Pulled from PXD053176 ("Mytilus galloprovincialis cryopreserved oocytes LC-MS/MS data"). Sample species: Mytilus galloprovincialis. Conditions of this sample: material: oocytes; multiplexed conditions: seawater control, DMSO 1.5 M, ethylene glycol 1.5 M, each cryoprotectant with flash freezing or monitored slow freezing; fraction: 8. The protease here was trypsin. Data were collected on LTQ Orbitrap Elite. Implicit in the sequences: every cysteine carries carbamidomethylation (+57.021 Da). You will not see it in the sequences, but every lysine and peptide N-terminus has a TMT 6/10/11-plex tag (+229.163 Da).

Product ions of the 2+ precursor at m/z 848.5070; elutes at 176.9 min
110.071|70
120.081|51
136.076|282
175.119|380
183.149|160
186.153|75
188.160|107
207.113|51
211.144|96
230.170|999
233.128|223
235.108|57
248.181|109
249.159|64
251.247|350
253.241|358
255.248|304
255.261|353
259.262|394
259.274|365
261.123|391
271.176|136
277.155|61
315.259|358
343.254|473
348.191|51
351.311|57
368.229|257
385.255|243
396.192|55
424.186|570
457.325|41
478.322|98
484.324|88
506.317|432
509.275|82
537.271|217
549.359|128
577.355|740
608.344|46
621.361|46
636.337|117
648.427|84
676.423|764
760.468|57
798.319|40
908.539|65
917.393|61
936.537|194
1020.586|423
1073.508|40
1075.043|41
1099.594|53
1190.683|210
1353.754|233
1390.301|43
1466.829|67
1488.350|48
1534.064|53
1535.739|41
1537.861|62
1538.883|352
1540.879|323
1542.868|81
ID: LYAVPYYLVPLR
Posterior probability: 0.99
PTMs: only the fixed ones | Formula: C82[13C]4H131N16[15N]O18 | Theoretical neutral mass: 1694.9963 Da | Backbone bonds with an ion: 9 of 11 | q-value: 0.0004 | Protein match: Contactin 1 (MGAL_10B053226, A0A8B6GW36) | Location: 490-501 | Taxon: Mytilus galloprovincialis | Measured neutral mass: 1694.999 Da | Order not shown by the fragments: P5-Y6, P10-L11
Fragment matches: 136.08: immonium Y | 175.12: y1 | 183.15: int PL-CO | 207.11: int YA-CO | 211.14: int PL | 230.17: whole tag | 233.13: int PY-CO | 235.11: int YA | 249.16: int YL-CO | 261.12: int PY | 271.18: y2-NH3 | 277.16: int YL | 315.26: a1 | 343.25: b1 | 368.23: y3-NH3 | 385.26: y3 | 424.19: int PYY | 478.32: a2 | 484.32: y4 | 506.32: b2 | 537.27: int PYYL | 549.36: a3 | 577.36: b3 | 636.34: int PYYLV | 648.43: a4 | 676.42: b4 | 760.47: y6 | 908.54: a6 | 936.54: b6 | 1020.59: y8 | 1099.59: b7 | 1190.68: y10 | 1353.75: y11